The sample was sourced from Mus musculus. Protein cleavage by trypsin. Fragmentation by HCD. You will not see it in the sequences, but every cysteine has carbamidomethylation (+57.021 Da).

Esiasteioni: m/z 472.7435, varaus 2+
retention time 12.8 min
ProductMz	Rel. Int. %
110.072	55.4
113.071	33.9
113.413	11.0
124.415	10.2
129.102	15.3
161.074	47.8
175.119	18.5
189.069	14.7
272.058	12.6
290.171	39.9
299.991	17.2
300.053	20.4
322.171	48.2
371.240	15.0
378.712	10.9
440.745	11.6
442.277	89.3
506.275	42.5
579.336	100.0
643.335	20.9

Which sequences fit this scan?
GMLHALM(ox)R (98%)

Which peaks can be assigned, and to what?
y5-64 = 579.336, y4-64 = 442.277, imm(H) = 110.072, y5^2+ = 322.171, a2 = 161.074, y4 = 506.275, y5-64^2+ = 290.171, y5 = 643.335, y1 = 175.119, y3-64 = 371.240, b2 = 189.069, p-64^2+ = 440.745, y6^2+ = 378.712

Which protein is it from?
Kidney mitochondrial carrier protein 1 (Slc25a30, Q9CR58), residues 51 to 58.

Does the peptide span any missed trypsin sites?
Zero.